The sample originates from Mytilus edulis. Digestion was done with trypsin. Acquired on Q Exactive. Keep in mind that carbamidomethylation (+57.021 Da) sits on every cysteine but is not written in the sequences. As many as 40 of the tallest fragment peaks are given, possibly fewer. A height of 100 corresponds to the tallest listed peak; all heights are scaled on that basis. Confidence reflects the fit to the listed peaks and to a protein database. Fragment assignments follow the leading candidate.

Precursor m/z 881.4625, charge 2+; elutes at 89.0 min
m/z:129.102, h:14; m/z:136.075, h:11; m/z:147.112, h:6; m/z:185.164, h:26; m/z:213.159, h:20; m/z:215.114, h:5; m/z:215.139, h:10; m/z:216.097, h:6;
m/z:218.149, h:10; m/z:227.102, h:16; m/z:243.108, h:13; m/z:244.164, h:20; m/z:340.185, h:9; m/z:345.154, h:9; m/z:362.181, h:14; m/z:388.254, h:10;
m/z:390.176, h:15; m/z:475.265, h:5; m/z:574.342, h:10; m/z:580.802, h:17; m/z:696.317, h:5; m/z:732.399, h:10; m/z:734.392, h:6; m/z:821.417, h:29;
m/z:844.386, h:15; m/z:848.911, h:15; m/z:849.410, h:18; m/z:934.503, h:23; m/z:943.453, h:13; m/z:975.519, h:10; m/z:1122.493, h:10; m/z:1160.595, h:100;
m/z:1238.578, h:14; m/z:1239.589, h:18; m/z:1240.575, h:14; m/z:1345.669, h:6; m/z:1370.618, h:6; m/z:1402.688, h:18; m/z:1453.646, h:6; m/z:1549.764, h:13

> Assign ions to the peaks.
1160.595 y11; 821.417 y8; 185.164 a2; 934.503 y9; 213.159 b2; 1402.688 y15; 580.802 y11^2; 227.102 PE internal; 129.102 y1-H2O; 243.108 GGGA internal; 1549.764 y16; 388.254 y4; 218.149 y2; 340.185 PEI internal; 147.112 y1; 734.392 y7; 1345.669 y14

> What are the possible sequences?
{"IVFGGGAPEISCSVAVAK": 0.99}

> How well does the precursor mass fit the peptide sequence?
The expected m/z is 881.4638, making the error -1.5 ppm.